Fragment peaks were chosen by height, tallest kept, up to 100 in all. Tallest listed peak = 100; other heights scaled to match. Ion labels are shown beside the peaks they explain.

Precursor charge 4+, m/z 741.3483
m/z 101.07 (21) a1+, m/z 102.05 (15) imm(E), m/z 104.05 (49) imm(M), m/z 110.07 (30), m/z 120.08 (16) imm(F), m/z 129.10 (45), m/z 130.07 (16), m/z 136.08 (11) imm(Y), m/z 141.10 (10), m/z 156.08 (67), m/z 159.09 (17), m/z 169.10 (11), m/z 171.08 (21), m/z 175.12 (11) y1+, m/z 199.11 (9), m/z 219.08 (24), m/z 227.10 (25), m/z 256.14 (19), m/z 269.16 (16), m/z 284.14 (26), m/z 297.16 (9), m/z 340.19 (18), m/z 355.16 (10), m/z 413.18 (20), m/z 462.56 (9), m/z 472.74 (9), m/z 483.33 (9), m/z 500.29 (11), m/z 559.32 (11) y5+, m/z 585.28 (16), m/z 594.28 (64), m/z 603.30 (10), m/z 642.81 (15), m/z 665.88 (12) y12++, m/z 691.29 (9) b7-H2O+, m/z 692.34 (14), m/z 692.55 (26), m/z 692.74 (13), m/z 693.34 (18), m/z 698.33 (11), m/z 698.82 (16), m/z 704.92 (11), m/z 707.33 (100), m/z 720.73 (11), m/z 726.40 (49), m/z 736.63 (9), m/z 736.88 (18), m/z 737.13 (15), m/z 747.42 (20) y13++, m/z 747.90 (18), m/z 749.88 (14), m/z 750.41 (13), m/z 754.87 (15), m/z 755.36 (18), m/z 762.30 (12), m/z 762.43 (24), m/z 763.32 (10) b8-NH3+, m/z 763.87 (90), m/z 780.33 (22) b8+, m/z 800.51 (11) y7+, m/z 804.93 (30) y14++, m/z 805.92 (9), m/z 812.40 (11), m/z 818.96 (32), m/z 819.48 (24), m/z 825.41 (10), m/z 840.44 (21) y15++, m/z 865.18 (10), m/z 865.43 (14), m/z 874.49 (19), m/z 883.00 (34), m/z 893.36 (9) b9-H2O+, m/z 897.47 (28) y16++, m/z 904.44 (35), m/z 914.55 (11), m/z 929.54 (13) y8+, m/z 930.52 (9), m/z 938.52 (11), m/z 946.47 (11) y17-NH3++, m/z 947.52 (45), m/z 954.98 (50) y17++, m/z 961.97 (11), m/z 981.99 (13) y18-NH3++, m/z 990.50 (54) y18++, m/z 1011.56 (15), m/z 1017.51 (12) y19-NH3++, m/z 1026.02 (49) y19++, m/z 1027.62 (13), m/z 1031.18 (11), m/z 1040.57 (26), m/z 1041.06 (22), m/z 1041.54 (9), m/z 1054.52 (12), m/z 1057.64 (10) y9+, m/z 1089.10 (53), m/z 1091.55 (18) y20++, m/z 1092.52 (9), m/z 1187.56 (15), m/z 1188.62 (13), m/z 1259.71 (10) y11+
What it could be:
- QSTMGFGAMAADNADYAAMKEKILEAAR selected as M+1 - 90%
Elemental formula: C125H201N35O42S3
Calculated mass: 2960.3830 Da
Cleavages seen: 15 of 27

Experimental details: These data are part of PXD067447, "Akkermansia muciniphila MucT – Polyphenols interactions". Biological source: Akkermansia muciniphila ATCC BAA-835. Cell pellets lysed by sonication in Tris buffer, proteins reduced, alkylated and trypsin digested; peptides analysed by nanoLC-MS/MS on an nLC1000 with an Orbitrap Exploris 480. Sample details: strain: MucT (ATCC BAA-835); material: cells; medium: basal medium; treatment: vehicle control; time: 21 h. Enzyme used for proteolysis: trypsin. The fragmentation method was HCD, and the measurements were made on Orbitrap Exploris 480.